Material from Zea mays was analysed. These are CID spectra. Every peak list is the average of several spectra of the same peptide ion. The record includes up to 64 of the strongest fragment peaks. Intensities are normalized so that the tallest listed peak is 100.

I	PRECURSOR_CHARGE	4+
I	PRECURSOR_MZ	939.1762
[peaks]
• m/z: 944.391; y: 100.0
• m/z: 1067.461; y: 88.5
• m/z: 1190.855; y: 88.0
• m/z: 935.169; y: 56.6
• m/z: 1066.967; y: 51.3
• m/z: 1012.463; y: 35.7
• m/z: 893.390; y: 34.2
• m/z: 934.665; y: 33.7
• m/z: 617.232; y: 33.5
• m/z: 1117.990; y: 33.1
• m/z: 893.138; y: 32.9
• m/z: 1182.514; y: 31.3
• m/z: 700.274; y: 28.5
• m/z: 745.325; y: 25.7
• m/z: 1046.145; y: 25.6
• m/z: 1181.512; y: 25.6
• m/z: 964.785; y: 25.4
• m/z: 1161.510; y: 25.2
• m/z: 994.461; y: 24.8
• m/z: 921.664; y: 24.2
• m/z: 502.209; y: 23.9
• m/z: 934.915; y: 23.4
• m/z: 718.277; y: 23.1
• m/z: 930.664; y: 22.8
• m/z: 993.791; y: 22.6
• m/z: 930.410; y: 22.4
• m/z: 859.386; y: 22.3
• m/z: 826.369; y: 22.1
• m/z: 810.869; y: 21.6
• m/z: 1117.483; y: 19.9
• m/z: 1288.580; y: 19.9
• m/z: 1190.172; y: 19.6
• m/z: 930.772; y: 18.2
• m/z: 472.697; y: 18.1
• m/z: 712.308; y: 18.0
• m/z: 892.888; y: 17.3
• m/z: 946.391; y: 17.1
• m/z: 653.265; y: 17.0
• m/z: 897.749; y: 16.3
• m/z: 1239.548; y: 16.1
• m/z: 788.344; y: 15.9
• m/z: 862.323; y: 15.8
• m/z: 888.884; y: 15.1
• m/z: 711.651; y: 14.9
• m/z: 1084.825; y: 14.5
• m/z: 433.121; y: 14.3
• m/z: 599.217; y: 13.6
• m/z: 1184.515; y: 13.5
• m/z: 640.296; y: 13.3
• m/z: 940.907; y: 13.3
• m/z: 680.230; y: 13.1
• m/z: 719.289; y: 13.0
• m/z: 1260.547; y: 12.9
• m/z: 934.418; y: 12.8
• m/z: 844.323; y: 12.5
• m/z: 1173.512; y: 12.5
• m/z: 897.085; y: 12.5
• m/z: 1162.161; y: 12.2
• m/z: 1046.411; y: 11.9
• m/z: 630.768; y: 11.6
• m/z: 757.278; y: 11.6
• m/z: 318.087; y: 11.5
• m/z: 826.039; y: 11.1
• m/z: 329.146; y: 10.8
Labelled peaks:
- 318.087: internal SDD
- 433.121: internal SDDD
- 472.697: y9++
- 502.209: b5
- 599.217: b6-H2O
- 617.232: b6
- 653.265: y6
- 700.274: b7-H2O
- 718.277: b7
- 719.289: b7 M+1
- 757.278: b8-H2O
- 788.344: y21+++
- 826.039: y22+++
- 826.369: y22+++ M+1
- 844.323: b9-H2O
- 862.323: b9
- 893.138: y33++++
- 893.390: y33++++ M+1
- 934.665: precursor-H2O++++
- 934.915: precursor-NH3++++
- 935.169: precursor-NH3++++ M+1
- 944.391: y9
- 964.785: y26+++
- 993.791: y27+++
- 1046.411: b11-H2O
- 1067.461: y19++
- 1084.825: y30+++
- 1117.990: y20++
- 1161.510: y32+++
- 1173.512: y21-NH3++
- 1260.547: b13-H2O
Top hit: ALSDDDTGSTTITLQTPGTHYFIC[Carbamidomethyl]N[Deamidated]VPGHC[Carbamidomethyl]ASGMK
Estimated confidence: favoured
Runners-up: ALSDDDTGSTTITLQ[Deamidated]TPGTHYFIC[Carbamidomethyl]NVPGHC[Carbamidomethyl]ASGMK, outside chance
The site of the modification is ambiguous.